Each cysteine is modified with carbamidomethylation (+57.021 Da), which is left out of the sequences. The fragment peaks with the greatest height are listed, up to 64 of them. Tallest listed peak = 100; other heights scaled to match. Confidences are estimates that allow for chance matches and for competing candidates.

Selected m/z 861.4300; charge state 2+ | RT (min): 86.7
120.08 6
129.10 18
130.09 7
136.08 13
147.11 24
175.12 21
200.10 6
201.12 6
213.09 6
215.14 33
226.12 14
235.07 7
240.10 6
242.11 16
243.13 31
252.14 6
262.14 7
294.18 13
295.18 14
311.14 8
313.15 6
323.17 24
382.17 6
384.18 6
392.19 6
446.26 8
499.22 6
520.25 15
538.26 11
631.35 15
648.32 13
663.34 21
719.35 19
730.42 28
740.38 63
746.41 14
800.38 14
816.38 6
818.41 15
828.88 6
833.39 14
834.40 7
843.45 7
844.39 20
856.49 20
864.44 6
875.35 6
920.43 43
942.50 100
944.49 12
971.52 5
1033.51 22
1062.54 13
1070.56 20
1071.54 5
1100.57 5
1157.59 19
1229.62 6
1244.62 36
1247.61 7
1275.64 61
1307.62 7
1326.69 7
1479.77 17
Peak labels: 175.12 y1 +R, 631.35 y5, 730.42 y6 +V, 942.50 y8 +PD, 1070.56 y9 +Q, 1157.59 y10 +S, 663.34 y12^2 +PA, 740.38 y14^2 +PG, 226.12 int(GPA), 252.14 int(PGP), 313.15 int(SQP), 323.17 int(PGPA), 538.26 int(PGPASQ)
Leading candidate: [Carbamyl]-AQPGPASQPDVSLQQR, near certain, 99%
Mods: carbamylation on the N-terminus | Chemical formula: C71H116N24O26 | Calculated monoisotopic mass: 1720.8493 Da | Error: -2.2 ppm | Bond coverage: 8 of 15 | From protein: Rab GTPase-binding effector protein 1 (RABEP1, Q15276) | Residues: 2-17 | Measured neutral mass: 1720.845 Da | Residues the ladder does not order: A1-Q2, P3-G4, P5-A6, P9-D10, S12-Q15

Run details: Taxon: Homo sapiens. Conditions of this sample: run type: fraction series; strain: HEK293; material: cells; dose: 250 µg peptide; fraction: 01. The peptides result from digestion with trypsin. Fragmentation technique: HCD.